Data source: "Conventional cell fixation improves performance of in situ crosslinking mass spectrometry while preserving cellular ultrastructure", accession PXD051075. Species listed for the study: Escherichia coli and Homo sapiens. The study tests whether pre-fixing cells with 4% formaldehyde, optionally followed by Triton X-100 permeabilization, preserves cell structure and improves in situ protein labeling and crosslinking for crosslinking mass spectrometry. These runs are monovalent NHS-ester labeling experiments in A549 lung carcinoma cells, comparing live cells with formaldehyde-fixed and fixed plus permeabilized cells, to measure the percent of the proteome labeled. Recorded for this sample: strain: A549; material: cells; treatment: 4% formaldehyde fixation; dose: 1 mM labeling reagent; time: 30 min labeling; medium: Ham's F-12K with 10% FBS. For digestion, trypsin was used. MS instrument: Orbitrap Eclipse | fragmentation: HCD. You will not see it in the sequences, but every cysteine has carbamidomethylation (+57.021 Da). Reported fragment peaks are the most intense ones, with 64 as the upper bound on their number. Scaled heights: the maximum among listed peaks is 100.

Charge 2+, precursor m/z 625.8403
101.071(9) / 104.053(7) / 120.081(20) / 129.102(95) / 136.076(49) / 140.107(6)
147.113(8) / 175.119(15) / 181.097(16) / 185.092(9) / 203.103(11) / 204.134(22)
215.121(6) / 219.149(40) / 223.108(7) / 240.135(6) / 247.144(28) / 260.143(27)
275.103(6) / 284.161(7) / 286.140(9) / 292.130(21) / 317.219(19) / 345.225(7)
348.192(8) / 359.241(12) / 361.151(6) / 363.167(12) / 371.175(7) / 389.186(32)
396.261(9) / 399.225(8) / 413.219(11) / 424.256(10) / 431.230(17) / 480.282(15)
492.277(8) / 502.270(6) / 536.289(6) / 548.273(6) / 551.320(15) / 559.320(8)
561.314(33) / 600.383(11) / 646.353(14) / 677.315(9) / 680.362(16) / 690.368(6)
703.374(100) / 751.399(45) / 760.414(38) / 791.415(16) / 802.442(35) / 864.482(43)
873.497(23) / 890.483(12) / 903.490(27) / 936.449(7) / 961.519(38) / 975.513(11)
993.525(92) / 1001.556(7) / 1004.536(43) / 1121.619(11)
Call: VFTTVGSAEK[Propionyl]R
Confidence: probable
Modified residues: propionylation on K10; Formula: C55H91N15O18; Precursor mass error: -0.5 ppm; Intensity explained: 29%; Bonds covered: 8 of 10; Measured neutral mass: 1249.666 Da
Identified fragments: y1 +R 175.119; y2 +K[Propionyl] 359.241; y4 +AE 559.320; y5 +S 646.353; y6 +G 703.374; y7 +V 802.442; y8 +T 903.490; y9 +T 1004.536; b2 +VF 247.144; b3 +T 348.192; b4-H2O 431.230; a2 219.149; imm F 120.081